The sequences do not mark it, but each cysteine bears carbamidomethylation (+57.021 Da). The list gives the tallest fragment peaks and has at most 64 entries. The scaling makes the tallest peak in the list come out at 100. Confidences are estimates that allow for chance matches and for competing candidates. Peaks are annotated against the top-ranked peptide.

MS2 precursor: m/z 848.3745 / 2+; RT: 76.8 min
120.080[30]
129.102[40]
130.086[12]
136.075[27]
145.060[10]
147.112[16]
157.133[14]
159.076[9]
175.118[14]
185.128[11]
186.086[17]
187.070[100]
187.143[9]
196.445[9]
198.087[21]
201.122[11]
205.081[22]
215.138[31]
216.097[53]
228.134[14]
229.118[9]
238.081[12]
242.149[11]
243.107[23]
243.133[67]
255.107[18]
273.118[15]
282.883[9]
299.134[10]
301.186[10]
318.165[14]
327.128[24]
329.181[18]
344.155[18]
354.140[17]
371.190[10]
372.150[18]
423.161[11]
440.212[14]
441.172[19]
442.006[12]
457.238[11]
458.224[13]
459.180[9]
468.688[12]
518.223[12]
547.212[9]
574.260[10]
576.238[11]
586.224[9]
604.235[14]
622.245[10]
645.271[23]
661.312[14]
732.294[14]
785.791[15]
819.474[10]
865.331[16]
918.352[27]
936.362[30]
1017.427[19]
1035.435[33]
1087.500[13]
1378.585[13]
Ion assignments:
- y2 +EG, 205.081
- y3 +L, 318.165
- y7, 661.312
- b2 +EG, 187.070
- b4 +GQ, 372.150
- b5 +S, 459.180
- b6 +Y, 622.245
- b8 +QD, 865.331
- b9 +A, 936.362
- b10 +V, 1035.435
- b14, 1378.585
- y4-H2O, 371.190
- b4-H2O, 354.140
- b5-H2O, 441.172
- b6-H2O, 604.235
- b7-H2O, 732.294
- b9-H2O, 918.352
- b10-H2O, 1017.427
- a2, 159.076
- a3, 216.097
- a4, 344.155
- internal SG, 145.060
- internal AL-CO, 157.133
- internal AL, 185.128
- internal GQ, 186.086
- internal LE-CO, 215.138
- internal VQ, 228.134
- internal GAL, 242.149
- internal GGQ, 243.107
- internal LE, 243.133
- internal GQS-H2O, 255.107
- internal GQS, 273.118
- internal SGAL, 329.181
- immonium Y, 136.075
Proposed peptide: EGGQSYQDAVQSGALEG
Confidence: firm, 99%
Cleavages seen: 9 of 16 | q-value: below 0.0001 | Protein: T-complex protein 1 subunit alpha (TCP1, A0A671UZ95) | Protein's organism: Sparus aurata | Measured neutral mass: 1694.734 Da | Order taken from the database: E1-G2, G3-Q4, Q7-D8, Q11-A14, E16-G17

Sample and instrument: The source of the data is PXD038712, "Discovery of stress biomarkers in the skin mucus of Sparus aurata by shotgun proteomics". The sample derives from Sparus aurata. Conditions of this sample: material: skin mucus; treatment: hypoxia. Digestion of the proteins employed trypsin. Spectrometer: Q Exactive.